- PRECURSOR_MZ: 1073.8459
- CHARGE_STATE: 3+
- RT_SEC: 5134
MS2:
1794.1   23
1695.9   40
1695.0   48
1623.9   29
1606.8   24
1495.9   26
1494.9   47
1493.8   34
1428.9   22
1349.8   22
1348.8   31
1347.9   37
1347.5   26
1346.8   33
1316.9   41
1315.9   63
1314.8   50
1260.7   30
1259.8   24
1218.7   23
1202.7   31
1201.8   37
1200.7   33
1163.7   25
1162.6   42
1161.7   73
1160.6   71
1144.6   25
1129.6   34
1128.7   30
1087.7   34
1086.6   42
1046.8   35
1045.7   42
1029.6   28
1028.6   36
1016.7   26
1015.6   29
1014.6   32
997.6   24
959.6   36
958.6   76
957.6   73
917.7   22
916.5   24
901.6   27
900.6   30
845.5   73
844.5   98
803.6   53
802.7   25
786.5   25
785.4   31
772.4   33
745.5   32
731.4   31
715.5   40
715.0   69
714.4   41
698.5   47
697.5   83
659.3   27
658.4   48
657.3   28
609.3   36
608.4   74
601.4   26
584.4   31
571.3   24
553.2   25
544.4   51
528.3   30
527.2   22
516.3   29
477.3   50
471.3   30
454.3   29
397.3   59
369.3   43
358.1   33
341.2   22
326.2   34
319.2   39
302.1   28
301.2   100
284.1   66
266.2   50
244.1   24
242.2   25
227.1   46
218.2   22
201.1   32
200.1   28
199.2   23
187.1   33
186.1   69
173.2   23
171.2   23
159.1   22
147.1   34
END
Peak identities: 147.1 -> y1 +K, 218.2 -> y2 +A, 319.2 -> y3 +T, 477.3 -> y5 +SA, 608.4 -> y6 +M, 745.5 -> y7 +H, 802.7 -> y8 +G, 916.5 -> y9 +N, 1045.7 -> y10 +E, 1160.6 -> y11 +D, 1259.8 -> y12 +V, 1346.8 -> y13 +S, 1493.8 -> y14 +F, 1347.5 -> y25^2+, 186.1 -> b1 +(+57.02)-K, 301.2 -> b2 +D, 527.2 -> b4 +PE, 584.4 -> b5 +G, 697.5 -> b6 +L, 844.5 -> b7 +F, 957.6 -> b8 +L, 1200.7 -> b10 +QD, 1314.8 -> b11 +N, 714.4 -> b12^2+ +I, 609.3 -> y6 13C, 698.5 -> b6 13C, 1046.8 -> y10 13C
Sequence: (+57.02)-KDPEGLFLQDNIVAEFSVDENGHMSATAK
Estimated confidence: 65%
Could also be: K(+57.02)DPEGLFLQDNIVAEFSVDENGHMSATAK [10%]; KDPE(+57.02)GLFLQDNIVAEFSVDENGHMSATAK [10%]; anything else [15%]
Localization is not certain.
Observed mass: 3218.516 Da

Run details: Proteolysis: trypsin. MS2 fragmentation method: HCD. Fragment m/z values are accurate only to about 0.5.